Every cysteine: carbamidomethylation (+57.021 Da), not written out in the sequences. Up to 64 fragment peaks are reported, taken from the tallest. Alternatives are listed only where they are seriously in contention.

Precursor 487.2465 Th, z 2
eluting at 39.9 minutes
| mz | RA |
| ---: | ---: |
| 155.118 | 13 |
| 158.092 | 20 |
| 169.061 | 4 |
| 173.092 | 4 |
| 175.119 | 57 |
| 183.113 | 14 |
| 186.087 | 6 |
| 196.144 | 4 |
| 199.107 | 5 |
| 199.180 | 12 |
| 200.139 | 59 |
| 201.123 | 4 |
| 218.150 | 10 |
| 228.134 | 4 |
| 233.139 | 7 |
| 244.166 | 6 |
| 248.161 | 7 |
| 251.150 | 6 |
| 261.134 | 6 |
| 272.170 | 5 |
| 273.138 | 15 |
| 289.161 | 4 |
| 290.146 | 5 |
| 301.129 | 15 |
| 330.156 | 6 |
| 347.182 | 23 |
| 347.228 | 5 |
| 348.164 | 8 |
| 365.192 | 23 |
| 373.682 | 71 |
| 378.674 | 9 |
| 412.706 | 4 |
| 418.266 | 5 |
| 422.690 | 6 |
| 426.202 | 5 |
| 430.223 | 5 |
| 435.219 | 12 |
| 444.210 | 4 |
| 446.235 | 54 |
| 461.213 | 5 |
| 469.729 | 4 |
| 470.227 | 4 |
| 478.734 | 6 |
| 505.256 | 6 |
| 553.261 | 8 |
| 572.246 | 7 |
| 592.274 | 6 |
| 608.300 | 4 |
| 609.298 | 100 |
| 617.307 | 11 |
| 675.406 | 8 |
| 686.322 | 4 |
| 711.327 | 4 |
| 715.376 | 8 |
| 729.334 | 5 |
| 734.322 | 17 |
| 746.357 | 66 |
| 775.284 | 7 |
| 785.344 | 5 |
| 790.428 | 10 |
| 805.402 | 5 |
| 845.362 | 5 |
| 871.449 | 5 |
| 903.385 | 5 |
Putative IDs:
1. NIHYGVDR [99%]
Modifications: none
Precursor error: +0.7 ppm
Intensity explained: 63%
Bond coverage: 6 of 7
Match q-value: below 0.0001
Protein match: Signal transduction (SPO1356a, V5UZD3)
Residues: 128-135
Protein's organism: Ruegeria pomeroyi
Order not fixed by the main ion series: G5-V6
Annotated peaks:
  158.092 y1-NH3
  175.119 y1
  200.139 a2
  228.134 b2
  251.150 int. IH
  290.146 y2
  301.129 int. HY
  347.182 b3-H2O
  348.164 b3-NH3
  365.192 b3
  373.682 y6^2
  430.223 y7^2
  446.235 y4
  478.734 parent-NH3^2
  592.274 y5-NH3
  609.298 y5
  729.334 y6-NH3
  746.357 y6

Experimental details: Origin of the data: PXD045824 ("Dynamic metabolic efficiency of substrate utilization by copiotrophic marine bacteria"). The study covers Alteromonas macleodii and Ruegeria pomeroyi DSS-3. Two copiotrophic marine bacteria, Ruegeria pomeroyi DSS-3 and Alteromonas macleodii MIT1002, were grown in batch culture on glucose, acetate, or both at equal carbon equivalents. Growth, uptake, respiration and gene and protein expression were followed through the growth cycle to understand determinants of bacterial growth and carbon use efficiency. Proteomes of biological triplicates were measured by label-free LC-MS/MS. Conditions of this sample: strain: DSS-3; material: cells; medium: acetate. Digested with trypsin. Spectra were acquired on Orbitrap Fusion.